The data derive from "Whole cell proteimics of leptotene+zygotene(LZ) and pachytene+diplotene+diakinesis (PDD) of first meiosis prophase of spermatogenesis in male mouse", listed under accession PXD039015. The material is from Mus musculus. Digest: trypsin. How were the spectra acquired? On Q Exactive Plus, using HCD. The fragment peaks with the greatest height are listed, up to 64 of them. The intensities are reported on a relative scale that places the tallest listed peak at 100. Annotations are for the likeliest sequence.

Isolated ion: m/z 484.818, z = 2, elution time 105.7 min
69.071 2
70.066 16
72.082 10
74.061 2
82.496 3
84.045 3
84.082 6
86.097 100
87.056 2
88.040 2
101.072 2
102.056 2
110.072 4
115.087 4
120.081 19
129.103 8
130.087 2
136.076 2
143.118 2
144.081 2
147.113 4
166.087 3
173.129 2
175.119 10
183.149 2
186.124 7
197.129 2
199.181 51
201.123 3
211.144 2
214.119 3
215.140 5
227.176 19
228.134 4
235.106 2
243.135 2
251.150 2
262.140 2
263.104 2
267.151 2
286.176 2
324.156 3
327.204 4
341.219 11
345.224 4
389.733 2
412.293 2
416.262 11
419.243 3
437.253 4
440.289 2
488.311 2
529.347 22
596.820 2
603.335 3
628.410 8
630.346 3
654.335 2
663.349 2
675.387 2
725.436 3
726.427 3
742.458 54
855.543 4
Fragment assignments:
- y1, 175.119
- y3, 345.224
- y4, 416.262
- y5, 529.347
- y6, 628.410
- y7, 742.458
- y8, 855.543
- b2, 227.176
- b3, 341.219
- b4, 440.289
- y7-NH3, 725.436
- a2, 199.181
- a4, 412.293
- internal NV-CO, 186.124
- internal NV, 214.119
- internal IN, 228.134
- internal INV, 327.204
- imm. V, 72.082
- imm. L/I, 86.097
- imm. N, 87.056
Match: IINVLAAVR
Reliability: almost certain
Modified residues: none; Theoretical neutral mass: 967.6179 Da; Bonds covered: 7 of 8; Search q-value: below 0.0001; Precursor neutral mass: 967.621 Da
Probable second peptide in the scan: HLVSPEALDLLDK, charge 3, m/z 483.94; its peaks: y1 147.113, b2 251.150, y2 262.140, b4 437.253, y4 488.311, y5 603.335, b6 663.349